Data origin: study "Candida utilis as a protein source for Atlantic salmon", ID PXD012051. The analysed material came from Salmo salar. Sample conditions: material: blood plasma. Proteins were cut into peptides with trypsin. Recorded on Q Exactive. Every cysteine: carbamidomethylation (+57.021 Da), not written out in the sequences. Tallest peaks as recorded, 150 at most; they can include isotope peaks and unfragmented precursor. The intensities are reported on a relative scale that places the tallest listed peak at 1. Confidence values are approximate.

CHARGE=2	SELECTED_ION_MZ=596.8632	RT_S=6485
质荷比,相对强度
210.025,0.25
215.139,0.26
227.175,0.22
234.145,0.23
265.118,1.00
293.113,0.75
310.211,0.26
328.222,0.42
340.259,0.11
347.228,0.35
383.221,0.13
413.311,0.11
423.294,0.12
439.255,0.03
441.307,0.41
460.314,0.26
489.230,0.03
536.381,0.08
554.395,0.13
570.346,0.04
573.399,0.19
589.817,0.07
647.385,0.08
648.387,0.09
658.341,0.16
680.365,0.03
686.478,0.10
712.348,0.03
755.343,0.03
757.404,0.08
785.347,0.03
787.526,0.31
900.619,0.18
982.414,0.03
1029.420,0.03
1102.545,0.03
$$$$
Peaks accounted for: 215.139 -> int. IT | 227.175 -> int. IL | 234.145 -> y2 | 265.118 -> a2 | 293.113 -> b2 | 310.211 -> int. ITI-18 | 328.222 -> int. ITI | 340.259 -> int. ILI | 347.228 -> y3 | 441.307 -> int. ITIL | 460.314 -> y4 | 489.230 -> b4-18 | 573.399 -> y5 | 686.478 -> y6 | 787.526 -> y7 | 900.619 -> y8
Putative peptide: YEITILILSK (firm)
Molecular formula: C57H97N11O16
Precursor mass error: +0.3 ppm
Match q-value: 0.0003
From protein: LOW QUALITY PROTEIN: complement C3 (LOC106586139, A0A1S3PMF1)